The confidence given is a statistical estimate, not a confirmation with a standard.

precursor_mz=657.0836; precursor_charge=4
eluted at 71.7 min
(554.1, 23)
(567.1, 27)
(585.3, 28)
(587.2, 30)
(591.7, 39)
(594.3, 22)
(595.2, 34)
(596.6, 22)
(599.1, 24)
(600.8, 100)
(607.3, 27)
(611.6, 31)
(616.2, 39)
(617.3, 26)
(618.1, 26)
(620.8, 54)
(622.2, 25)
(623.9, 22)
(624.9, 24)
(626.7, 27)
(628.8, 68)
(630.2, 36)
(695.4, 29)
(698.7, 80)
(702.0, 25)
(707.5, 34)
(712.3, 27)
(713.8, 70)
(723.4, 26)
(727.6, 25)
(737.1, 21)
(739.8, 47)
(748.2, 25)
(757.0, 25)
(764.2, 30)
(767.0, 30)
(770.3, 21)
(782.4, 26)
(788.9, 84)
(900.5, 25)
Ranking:
#1 DFPKPGDRITMHYTGTLTN(+0.98)GKKF	0.75
#2 none of these	0.25
Precursor neutral mass: 2624.305 Da
What each peak is:
(554.1, 23) unknown
(567.1, 27) unknown
(585.3, 28) b5
(587.2, 30) unknown
(591.7, 39) unknown
(594.3, 22) y5
(595.2, 34) unknown
(596.6, 22) unknown
(599.1, 24) unknown
(600.8, 100) unknown
(607.3, 27) unknown
(611.6, 31) unknown
(616.2, 39) y11++
(617.3, 26) unknown
(618.1, 26) unknown
(620.8, 54) unknown
(622.2, 25) unknown
(623.9, 22) unknown
(624.9, 24) unknown
(626.7, 27) unknown
(628.8, 68) unknown
(630.2, 36) b11++
(695.4, 29) y6
(698.7, 80) b12++
(702.0, 25) unknown
(707.5, 34) unknown
(712.3, 27) unknown
(713.8, 70) unknown
(723.4, 26) unknown
(727.6, 25) unknown
(737.1, 21) unknown
(739.8, 47) unknown
(748.2, 25) unknown
(757.0, 25) unknown
(764.2, 30) unknown
(767.0, 30) unknown
(770.3, 21) unknown
(782.4, 26) unknown
(788.9, 84) unknown
(900.5, 25) unknown

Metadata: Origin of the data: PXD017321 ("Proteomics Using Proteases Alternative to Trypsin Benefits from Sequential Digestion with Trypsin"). Species sampled: Schizosaccharomyces pombe OY26. Experimental condition: strain: oy26; material: whole cell lysate; extract: in-gel digest with AspN. Protease for the digest: Asp-N. Fragmentation was carried out by CID, with LTQ Orbitrap Elite as the instrument. Fragments were measured at unit resolution, so match them within 0.5 m/z.